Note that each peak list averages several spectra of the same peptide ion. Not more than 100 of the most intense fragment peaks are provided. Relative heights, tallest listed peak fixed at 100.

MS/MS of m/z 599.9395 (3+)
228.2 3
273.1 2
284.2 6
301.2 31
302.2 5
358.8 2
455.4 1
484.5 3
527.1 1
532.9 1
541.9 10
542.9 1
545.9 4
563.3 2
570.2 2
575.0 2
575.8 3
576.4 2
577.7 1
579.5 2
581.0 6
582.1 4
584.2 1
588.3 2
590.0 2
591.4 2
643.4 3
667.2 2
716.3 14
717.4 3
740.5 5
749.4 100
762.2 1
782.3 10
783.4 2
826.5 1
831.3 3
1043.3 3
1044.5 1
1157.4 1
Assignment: YHPDKNPDDPQGASEK - 0.99
PTMs: none
Monoisotopic mass: 1796.7966 Da
From protein: Uncharacterized J domain-containing protein C4H3.01 (SPAC4H3.01, Q10209)
Protein's organism: Schizosaccharomyces pombe
What each peak is:
301.2  b2
358.8  y7++
484.5  b8++
541.9  b9++
643.4  y12++
716.3  y7
717.4  y7 iso1
740.5  y14-H2O++
749.4  y14++
831.3  y8
1043.3  y10
1044.5  y10 iso1

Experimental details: The sample originates from Schizosaccharomyces pombe. Fragmentation mode: CID. Low-resolution MS/MS; allow 0.5 m/z on fragment masses.